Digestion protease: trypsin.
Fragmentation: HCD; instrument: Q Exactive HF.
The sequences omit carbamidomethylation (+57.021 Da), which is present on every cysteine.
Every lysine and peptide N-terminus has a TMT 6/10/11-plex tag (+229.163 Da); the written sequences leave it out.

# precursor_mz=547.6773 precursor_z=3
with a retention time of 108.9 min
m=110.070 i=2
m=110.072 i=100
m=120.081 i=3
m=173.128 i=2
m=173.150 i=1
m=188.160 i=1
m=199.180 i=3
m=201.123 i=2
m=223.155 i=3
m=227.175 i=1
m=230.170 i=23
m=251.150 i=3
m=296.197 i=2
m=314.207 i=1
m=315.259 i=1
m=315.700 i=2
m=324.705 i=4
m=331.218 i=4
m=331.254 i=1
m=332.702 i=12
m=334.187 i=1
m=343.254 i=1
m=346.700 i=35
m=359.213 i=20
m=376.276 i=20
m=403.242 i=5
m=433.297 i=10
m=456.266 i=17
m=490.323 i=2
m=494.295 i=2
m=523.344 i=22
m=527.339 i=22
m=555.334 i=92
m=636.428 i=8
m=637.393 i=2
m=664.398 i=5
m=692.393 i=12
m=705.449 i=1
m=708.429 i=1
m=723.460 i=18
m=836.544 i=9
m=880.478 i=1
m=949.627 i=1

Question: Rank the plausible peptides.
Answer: EPVHLLSLFK
Match confidence: confident, 99%

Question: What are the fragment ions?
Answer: 110.072 immonium H; 555.334 b(3)+; 346.700 b(4)++; 230.170 tag ion; 527.339 a(3)+; 523.344 y(2)+; 376.276 y(1)+; 359.213 b(1)+; 723.460 y(4)+; 456.266 b(2)+; 692.393 b(4)+; 836.544 y(5)+; 636.428 y(3)+; 664.398 a(4)+; 403.242 b(5)++; 331.218 a(1)+; 120.081 immonium F; 199.180 internal LL-CO; 223.155 internal HL-CO; 251.150 internal HL; 296.197 internal LLS-H2O; 201.123 internal LS; 173.128 internal LS-CO; 494.295 b(7)-H2O++; 949.627 y(6)+; 227.175 internal LL; 334.187 internal PVH; 314.207 internal LLS; 705.449 y(4)-H2O+

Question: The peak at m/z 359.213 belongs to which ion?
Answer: What appears at m/z 359.213 is b(1)+, namely the first residue (E), charge 1+.

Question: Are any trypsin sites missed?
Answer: It has none.

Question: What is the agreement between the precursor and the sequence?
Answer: With a calculated m/z of 547.6762, the error comes to +2.0 ppm.

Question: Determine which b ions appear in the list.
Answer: b1, b2, b3, b4 and b5.